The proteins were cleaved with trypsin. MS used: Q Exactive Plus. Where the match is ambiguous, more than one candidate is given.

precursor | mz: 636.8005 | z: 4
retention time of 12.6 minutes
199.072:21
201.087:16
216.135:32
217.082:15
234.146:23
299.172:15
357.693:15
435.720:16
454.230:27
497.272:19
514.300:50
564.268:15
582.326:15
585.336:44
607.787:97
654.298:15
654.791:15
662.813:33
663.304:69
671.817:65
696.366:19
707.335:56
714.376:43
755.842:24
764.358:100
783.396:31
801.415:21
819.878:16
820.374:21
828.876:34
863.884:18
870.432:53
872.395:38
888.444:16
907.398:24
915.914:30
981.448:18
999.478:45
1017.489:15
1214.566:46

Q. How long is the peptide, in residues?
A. The peptide has 24 residues.

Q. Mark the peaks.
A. 234.146 y2; 454.230 y4; 582.326 y5; 696.366 y6; 783.396 y7; 870.432 y8; 435.720 y8²⁺; 999.478 y9; 564.268 y10²⁺; 1214.566 y11; 607.787 y11²⁺; 671.817 y12²⁺; 707.335 y13²⁺; 764.358 y14²⁺; 828.876 y15²⁺; 872.395 y16²⁺; 915.914 y17²⁺; 216.135 b2; 514.300 b5; 585.336 b6; 714.376 b7; 357.693 b7²⁺; 801.415 b8; 888.444 b9; 1017.489 b10; 662.813 y12-H2O²⁺; 663.304 y12-NH3²⁺; 755.842 y14-NH3²⁺; 819.878 y15-H2O²⁺; 863.884 y16-NH3²⁺; 907.398 y17-NH3²⁺; 497.272 b5-NH3; 199.072 int. ES-H2O; 201.087 int. AE; 217.082 int. ES; 299.172 int. LNA; 820.374 y15-H2O²⁺ isotope

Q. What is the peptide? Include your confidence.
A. {"SKLNAAESSENAQSQESSNKGYSK": "99%"}

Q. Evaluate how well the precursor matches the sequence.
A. The m/z should be 636.8007 in theory, so the error is -0.3 ppm.

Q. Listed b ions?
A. b2, b5, b6, b7, b8, b9 and b10.

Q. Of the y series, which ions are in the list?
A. y2, y4, y5, y6, y7, y8, y9, y10, y11, y12, y13, y14, y15, y16 and y17.

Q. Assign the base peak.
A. The signal at m/z 764.358 corresponds to y14²⁺, namely the last 14 residues (NAQSQESSNKGYSK), charge 2+.